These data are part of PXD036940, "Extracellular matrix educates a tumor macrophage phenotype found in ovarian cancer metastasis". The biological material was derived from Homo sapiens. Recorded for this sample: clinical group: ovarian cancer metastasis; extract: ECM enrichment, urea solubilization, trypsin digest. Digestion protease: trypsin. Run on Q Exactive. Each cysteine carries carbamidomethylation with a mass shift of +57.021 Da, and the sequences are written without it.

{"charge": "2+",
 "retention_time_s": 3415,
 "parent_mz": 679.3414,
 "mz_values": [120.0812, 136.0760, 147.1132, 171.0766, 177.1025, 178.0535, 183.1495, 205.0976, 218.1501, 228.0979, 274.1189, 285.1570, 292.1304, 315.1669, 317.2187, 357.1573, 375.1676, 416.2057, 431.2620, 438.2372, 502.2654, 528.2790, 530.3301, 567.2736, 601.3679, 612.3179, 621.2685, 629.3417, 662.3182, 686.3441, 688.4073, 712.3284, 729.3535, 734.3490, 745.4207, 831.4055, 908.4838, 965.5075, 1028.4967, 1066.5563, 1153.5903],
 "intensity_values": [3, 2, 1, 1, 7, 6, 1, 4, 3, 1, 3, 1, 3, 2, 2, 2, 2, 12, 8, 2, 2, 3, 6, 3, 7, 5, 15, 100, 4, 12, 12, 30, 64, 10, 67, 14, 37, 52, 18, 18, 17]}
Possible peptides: {"GFSTGYGSAVNVAK": "high"}
PTMs: none; Molecular formula: C60H92N16O20; Intensity explained: 43%; Backbone bonds with an ion: 11 of 13; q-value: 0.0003; Neutral mass: 1356.668 Da; Specificity: one end was not made by the enzyme
Identified fragments:
ion	m/z
y8	745.4207
y10	965.5075
y9	908.4838
y11	1066.5563
y12	1153.5903
y4	431.2620
a2	177.1025
y6	601.3679
y5	530.3301
b2	205.0976
y2	218.1501
immonium F	120.0812
b3	292.1304
b3-H2O	274.1189
immonium Y	136.0760
y3	317.2187
int GSAV	315.1669
b4-H2O	375.1676
int AVN	285.1570
y1	147.1132